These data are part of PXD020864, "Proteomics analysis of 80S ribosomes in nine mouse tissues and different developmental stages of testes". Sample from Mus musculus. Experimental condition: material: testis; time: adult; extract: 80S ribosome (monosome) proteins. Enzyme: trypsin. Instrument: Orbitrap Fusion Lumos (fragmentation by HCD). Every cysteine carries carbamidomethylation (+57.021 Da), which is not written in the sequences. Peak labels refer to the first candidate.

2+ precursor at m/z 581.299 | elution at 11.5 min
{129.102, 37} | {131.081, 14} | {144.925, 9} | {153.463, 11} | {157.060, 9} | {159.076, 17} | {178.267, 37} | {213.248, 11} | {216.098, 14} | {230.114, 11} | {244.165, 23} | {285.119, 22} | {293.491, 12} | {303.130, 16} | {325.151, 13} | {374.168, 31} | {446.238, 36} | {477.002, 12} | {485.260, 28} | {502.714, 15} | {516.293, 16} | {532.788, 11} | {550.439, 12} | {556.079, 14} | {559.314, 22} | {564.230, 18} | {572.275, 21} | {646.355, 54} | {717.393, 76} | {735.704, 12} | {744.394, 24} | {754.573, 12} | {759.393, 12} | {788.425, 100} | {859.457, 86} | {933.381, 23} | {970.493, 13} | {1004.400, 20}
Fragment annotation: y5 (446.238); y6 (559.314); y7 (646.355); y8 (717.393); y9 (788.425); y10 (859.457); b3 (303.130); b4 (374.168); y1-H2O (129.102); y11-NH3 (970.493); y11-H2O 2+ (485.260); b2-H2O (157.060); b3-H2O (285.119); AS-CO internal (131.081); AS internal (159.076); SQ internal (216.098); AAS internal (230.114)
Potential peptides:
1. SSQAAASLGGGQK: 90%
Mods: none
Molecular formula: C46H80N16O19
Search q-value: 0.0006
Taxon: Mus musculus
Residues the ladder does not order: S1-Q3, G9-K13